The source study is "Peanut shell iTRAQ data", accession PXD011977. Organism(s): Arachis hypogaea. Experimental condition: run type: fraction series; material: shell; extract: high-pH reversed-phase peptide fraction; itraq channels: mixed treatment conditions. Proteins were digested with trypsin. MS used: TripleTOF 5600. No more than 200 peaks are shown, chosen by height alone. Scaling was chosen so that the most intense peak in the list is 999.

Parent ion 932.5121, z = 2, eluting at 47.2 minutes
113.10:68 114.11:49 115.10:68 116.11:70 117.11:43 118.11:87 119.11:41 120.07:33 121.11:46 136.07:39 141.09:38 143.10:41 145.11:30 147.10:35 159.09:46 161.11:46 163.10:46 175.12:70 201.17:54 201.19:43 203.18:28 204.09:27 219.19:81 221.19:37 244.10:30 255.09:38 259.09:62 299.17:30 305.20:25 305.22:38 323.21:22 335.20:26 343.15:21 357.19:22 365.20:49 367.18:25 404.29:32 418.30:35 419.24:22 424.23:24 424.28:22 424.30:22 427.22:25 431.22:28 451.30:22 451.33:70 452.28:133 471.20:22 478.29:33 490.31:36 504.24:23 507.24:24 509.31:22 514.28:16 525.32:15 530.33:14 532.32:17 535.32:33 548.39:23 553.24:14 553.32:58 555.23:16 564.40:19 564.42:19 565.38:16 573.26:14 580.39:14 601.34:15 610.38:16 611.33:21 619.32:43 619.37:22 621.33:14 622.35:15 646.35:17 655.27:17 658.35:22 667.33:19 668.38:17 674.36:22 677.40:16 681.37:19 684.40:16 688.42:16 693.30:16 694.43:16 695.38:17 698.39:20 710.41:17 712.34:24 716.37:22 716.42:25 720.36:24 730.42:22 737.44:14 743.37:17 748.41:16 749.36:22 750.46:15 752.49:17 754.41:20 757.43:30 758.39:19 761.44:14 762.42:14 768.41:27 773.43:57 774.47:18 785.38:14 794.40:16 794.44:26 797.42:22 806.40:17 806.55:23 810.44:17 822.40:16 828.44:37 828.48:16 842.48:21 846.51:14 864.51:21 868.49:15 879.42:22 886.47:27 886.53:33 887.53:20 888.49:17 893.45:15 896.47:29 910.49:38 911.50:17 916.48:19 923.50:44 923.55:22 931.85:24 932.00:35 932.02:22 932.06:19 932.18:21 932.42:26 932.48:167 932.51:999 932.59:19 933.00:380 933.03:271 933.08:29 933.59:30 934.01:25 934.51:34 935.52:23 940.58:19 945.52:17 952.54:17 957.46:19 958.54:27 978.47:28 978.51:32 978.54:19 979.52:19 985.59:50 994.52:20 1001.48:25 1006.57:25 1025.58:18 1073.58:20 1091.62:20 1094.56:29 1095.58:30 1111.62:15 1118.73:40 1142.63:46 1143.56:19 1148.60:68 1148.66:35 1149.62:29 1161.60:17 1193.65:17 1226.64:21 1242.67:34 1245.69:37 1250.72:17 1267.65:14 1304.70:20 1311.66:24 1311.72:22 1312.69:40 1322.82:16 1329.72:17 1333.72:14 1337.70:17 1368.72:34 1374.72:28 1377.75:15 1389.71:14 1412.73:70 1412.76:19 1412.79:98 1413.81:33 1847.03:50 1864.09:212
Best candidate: [iTRAQ8plex]-FTYGLVMEEITTR
Posterior probability: 0.99
Other contenders: none
Mods: an iTRAQ 8-plex tag on the N-terminus
Precursor mass error: +18.3 ppm
Intensity explained: 17%
Bonds covered: 8 of 12
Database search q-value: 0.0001
What each peak is: y1 at 175.12; y7 at 879.42; y8 at 978.51; y10 at 1148.60; y11 at 1311.66; y12 at 1412.73; b1 at 452.28; b2 at 553.32; b4 at 773.43; b9 at 1374.72; y5-H2O at 601.34; y7-H2O++ at 431.22; y9-H2O at 1073.58; b2-H2O at 535.32; b3-H2O at 698.39; b5-H2O at 868.49; a1 at 424.28; prec-H2O++ at 923.50; immonium Y at 136.07; tag reporter at 113.10; tag reporter at 114.11; tag reporter at 115.10; tag reporter at 116.11; tag reporter at 117.11; tag reporter at 118.11; tag reporter at 119.11; tag reporter at 121.11